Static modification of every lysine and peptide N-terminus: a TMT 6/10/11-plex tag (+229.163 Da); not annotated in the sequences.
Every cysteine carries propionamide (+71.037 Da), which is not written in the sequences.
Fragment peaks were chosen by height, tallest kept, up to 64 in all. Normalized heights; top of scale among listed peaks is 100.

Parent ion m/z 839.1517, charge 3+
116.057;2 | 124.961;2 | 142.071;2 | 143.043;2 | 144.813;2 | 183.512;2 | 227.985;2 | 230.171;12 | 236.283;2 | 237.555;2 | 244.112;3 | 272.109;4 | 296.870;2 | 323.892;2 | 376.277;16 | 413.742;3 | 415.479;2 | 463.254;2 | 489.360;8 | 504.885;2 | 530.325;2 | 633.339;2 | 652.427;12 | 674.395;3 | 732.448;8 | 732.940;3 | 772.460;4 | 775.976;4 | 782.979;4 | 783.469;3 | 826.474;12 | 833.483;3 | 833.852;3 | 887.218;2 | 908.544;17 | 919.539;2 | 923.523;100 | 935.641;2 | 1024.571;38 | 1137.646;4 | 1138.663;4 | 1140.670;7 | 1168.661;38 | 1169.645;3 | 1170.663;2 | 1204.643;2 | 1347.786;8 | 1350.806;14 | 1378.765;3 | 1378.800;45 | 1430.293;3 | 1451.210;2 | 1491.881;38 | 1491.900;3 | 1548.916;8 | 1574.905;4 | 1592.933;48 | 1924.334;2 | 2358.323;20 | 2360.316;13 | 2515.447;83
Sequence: CFKPYPLITPCYIK (secure)
Mods: only the fixed ones
Formula: C112[13C]12H194N21[15N]3O26S2
Explained intensity: 80%
Backbone bonds with an ion: 9 of 13
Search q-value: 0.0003
Source protein: Formin-2 (Fmn2, Q9JL04)
Residues whose order the peaks leave open: C1-K3, P4-Y5, P6-L7
Ion assignments: y5 (923.523), parent (2515.447), b9 (1592.933), b7 (1378.800), y6 (1024.571), b5 (1168.661), b8 (1491.881), b3 (908.544), y1 (376.277), a7 (1350.806), cleaved tag (230.171), y3 (652.427), y4 (826.474), y9 (1347.786), y2 (489.360), a5 (1140.670), PC internal (272.109), b9-H2O (1574.905), y7 (1137.646), PC-CO internal (244.112), parent-NH3+++ (833.483), y9++ (674.395), y4++ (413.742)

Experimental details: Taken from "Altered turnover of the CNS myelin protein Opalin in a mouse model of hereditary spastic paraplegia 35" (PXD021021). Source species: Mus musculus. The study asks how loss of fatty acid 2-hydroxylase (FA2H), the cause of spastic paraplegia 35, changes the protein make-up of central nervous system myelin. Brain myelin from wild-type and FA2H knockout mice aged 6, 13 and 17 months was compared by TMT-labelled quantitative proteomics. Experimental condition: material: brain myelin; mixed conditions: wild type and FA2H knockout at 6, 13 and 17 months. Digestion enzyme: trypsin. The instrument was LTQ Orbitrap Velos. These are deconvoluted peaks, so an ion of higher charge, the precursor included, can appear at its 1+ m/z.